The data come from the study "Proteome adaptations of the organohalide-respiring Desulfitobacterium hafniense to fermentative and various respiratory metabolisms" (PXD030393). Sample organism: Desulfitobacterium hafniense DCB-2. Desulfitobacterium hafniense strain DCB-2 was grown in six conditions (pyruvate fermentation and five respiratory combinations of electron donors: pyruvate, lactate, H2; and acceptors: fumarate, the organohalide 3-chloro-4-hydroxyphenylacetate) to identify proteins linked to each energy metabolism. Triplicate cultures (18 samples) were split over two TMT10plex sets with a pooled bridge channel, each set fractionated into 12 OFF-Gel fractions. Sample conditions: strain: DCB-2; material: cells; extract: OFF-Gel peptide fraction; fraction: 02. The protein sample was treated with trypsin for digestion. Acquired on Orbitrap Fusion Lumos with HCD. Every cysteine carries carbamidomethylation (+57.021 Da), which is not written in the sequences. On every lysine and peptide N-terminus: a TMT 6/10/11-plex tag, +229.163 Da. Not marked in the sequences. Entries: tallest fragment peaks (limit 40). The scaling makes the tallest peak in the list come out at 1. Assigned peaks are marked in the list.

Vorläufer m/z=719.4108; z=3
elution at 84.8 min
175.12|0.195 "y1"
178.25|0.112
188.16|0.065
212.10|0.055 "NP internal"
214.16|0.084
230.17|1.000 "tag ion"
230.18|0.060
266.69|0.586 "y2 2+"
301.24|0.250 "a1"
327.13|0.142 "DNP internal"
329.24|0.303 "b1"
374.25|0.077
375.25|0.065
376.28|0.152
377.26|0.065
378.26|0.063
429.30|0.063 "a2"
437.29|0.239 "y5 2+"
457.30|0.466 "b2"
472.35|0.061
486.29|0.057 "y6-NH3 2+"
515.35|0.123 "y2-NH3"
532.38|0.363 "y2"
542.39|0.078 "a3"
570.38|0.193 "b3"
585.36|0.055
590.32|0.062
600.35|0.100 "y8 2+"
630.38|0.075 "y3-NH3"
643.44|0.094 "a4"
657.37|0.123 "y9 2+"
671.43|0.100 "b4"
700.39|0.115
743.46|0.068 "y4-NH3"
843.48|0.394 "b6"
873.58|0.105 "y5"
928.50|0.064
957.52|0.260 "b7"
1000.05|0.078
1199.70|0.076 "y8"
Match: VQITGDNPNDLLDKR
Confidence: secure
Mods: only the fixed ones; Calculated mass: 2155.2003 Da; Explained intensity: 82%; Source protein: Flagellar hook-associated protein 1 (flgK, B8FTW0); Organism: Desulfitobacterium hafniense